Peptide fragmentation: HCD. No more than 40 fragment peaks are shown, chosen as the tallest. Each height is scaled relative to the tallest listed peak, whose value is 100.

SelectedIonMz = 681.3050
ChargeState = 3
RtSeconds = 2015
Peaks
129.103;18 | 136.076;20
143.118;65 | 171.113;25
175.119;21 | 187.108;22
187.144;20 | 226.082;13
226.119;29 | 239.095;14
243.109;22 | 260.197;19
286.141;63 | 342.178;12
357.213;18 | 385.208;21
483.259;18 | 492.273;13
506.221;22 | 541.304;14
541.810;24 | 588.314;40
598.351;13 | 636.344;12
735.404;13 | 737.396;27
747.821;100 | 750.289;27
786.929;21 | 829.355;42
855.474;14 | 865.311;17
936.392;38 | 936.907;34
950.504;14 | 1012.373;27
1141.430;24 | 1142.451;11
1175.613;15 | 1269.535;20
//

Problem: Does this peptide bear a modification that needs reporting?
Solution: Nope.

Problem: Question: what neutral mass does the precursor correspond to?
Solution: 2040.893 Da [(m/z − 1.00728) × 3].

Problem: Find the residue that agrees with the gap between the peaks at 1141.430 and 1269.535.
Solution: Spacing 128.105 -> lysine (K), residue mass 128.095.

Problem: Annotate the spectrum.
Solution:
- 175.12: y1
- 506.22: y4
- 750.29: y6
- 865.31: y7
- 1141.43: y9
- 1269.54: y10
- 747.82: y12 2+
- 829.36: y13 2+
- 936.39: y15 2+
- 171.11: b2
- 286.14: b3
- 385.21: b4
- 143.12: a2
- 357.21: a4
- 226.12: int. PQ
- 483.26: int. PQKE
- 136.08: imm Y

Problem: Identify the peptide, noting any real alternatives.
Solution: GIDVYPQKEFDEDSEDR, probability 99%